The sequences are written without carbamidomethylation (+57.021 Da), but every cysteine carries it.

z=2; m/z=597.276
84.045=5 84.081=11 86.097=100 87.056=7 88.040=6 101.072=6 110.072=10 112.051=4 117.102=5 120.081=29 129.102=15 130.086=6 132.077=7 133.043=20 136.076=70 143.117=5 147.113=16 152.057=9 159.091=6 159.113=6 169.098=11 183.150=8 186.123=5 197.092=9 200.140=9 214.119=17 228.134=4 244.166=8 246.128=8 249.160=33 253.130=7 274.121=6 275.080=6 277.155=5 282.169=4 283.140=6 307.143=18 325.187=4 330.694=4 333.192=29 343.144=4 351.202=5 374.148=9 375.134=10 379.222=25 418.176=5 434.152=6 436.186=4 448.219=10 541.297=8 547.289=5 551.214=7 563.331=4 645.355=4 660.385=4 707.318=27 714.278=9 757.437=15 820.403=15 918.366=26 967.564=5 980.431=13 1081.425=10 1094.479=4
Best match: VNCICVDWK
Confidence: 0.99
Elemental formula: C51H80N14O15S2
Bonds covered: 8 of 8
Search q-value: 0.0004
Observed mass: 1192.537 Da
Stretches of unproven order: none
Marked peaks:
- 84.08: imm. K-NH3
- 86.10: imm. L/I
- 87.06: imm. N
- 88.04: imm. D
- 129.10: y1-H2O
- 130.09: y1-NH3
- 133.04: imm. C(cam)
- 147.11: y1
- 159.09: imm. W
- 186.12: a2
- 197.09: b2-NH3
- 214.12: b2
- 333.19: y2
- 374.15: b3
- 375.13: internal-CVD
- 434.15: internal-CIC
- 448.22: y3
- 547.29: y4
- 707.32: y5
- 820.40: y6
- 980.43: y7
- 1094.48: y8

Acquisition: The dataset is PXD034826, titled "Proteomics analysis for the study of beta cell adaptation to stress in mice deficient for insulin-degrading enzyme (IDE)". Taxon: Mus musculus. The sample: strain: NOD; material: pancreatic islets. Protease: trypsin. Measured on timsTOF. These are deconvoluted peaks, so an ion of higher charge, the precursor included, can appear at its 1+ m/z.